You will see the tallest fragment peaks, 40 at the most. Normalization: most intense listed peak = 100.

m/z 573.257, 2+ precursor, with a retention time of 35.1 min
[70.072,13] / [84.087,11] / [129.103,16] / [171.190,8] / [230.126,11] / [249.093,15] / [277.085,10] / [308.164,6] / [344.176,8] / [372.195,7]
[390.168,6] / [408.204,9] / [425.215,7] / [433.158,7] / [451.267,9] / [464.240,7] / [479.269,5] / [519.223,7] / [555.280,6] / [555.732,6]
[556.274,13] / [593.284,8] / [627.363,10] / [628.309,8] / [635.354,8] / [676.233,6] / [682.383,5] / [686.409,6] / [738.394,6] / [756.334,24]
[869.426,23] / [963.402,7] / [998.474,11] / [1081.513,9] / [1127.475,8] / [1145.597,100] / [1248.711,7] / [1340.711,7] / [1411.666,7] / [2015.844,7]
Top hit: M[Oxidation]ELEAMSRY
Certainty: near certain
Modifications: oxidation on M1
Elemental formula: C47H76N12O17S2
Cleavages seen: 4 of 8
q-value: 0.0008
From protein: Dolichyl-diphosphooligosaccharide--protein glycosyltransferase subunit TMEM258 (TMEM258, P61165)
Neutral mass: 1144.499 Da
Explained peaks: a2 at 249.093, b2 at 277.085, b3 at 390.168, y3 at 425.215, y6 at 756.334, y7 at 869.426, y8 at 998.474

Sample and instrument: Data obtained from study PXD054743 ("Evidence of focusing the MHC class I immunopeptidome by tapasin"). Organism(s): Homo sapiens. The study asks whether the peptide-editing chaperone tapasin focuses the MHC class I peptide repertoire toward high-affinity ligands. MHC class I peptides were eluted from 721.220 cells engineered to express tapasin and one of three closely related allomorphs: HLA-B*44:02 (tapasin dependent), HLA-B*44:05 (tapasin independent) or HLA-B*44:05 W147A (tapasin dependent). The peptides of each line were fractionated into pools and analysed by mass spectrometry. Conditions of this sample: strain: LCL 721.220; material: B-lymphoblast cell line; genotype: HLA-B*44:02 with tapasin; extract: MHC class I immunoaffinity purified peptides, acid eluted; fraction: 7. No protease digestion was performed before the peptides were measured. Acquisition was done on TripleTOF 5600.